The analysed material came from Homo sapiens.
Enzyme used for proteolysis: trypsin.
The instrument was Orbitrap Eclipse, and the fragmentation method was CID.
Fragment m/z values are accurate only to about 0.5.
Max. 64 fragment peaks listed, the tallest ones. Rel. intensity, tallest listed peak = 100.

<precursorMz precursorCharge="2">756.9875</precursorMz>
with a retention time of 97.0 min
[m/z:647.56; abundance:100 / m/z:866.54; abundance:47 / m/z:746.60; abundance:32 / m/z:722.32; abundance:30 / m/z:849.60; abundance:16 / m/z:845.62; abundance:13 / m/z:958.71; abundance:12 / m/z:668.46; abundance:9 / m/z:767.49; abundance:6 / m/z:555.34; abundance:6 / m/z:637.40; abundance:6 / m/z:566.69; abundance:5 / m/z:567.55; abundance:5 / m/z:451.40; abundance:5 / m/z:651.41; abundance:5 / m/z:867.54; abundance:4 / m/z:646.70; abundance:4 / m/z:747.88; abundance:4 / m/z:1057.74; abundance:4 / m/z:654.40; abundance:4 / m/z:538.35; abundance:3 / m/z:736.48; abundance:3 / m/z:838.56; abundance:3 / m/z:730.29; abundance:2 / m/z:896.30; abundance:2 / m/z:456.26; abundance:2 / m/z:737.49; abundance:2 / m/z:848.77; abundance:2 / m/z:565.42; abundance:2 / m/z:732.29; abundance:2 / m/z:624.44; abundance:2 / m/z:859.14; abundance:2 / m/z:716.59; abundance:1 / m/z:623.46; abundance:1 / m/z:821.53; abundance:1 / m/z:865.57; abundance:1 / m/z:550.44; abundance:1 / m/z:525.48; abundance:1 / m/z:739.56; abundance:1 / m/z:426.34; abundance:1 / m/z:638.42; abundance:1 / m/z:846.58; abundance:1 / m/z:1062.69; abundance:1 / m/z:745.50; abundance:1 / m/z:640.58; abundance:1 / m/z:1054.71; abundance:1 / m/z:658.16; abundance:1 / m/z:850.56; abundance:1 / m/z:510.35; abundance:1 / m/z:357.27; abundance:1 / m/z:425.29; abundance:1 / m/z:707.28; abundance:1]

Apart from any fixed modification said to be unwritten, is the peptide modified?
Yes, the peptide bears a TMTpro tag on K11.

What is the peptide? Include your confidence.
{"IENVVLVVPVK[+304.2071]": 0.99}

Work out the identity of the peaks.
y1: 451.40
y3: 647.56
y4: 746.60
y5: 845.62
y6: 958.71
y7: 1057.74
b5: 555.34
b6: 668.46
b7: 767.49
b8: 866.54
b5-NH3: 538.35
b6-NH3: 651.41
b8-NH3: 849.60
a8: 838.56
y5 isotope: 846.58
b8-NH3 isotope: 850.56
b8 isotope: 867.54

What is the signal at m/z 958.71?
The ion y6 gives the peak at m/z 958.71; it corresponds to the last 6 residues (LVVPVK), charge 1+.

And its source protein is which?
Xaa-Pro aminopeptidase 1 (XPNPEP1, Q9NQW7), residues 536 to 546.